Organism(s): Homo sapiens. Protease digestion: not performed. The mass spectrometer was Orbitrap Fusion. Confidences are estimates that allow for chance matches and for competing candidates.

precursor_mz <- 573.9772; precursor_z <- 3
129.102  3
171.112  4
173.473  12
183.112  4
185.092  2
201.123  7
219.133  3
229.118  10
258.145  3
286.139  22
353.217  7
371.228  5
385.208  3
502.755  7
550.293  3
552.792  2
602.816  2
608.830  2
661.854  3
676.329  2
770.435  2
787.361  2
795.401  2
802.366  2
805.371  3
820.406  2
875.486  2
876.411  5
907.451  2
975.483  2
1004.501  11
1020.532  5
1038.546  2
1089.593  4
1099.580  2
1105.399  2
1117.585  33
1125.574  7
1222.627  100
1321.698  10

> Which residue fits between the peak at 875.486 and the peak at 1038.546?
The difference is 163.060, which corresponds to tyrosine (Y), residue mass 163.063.

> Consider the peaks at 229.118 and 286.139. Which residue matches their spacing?
Subtraction gives 57.021, which matches the residue mass of glycine (G) (57.021).

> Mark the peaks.
m/z 219.133: y2 +IS
m/z 875.486: y8
m/z 1038.546: y9 +Y
m/z 1125.574: y10 +S
m/z 1222.627: y11 +P
m/z 1321.698: y12 +V
m/z 229.118: b2 +LD
m/z 286.139: b3 +G
m/z 1020.532: y9-H2O
m/z 602.816: y11-H2O²⁺
m/z 795.401: y15-NH3²⁺
m/z 201.123: a2
m/z 258.145: a3
m/z 171.112: internal GL
m/z 185.092: internal PS
m/z 385.208: internal DGLV
m/z 676.329: internal PSYAEK

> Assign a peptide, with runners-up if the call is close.
LDGLVPSYAEKEAKIS, probability 99%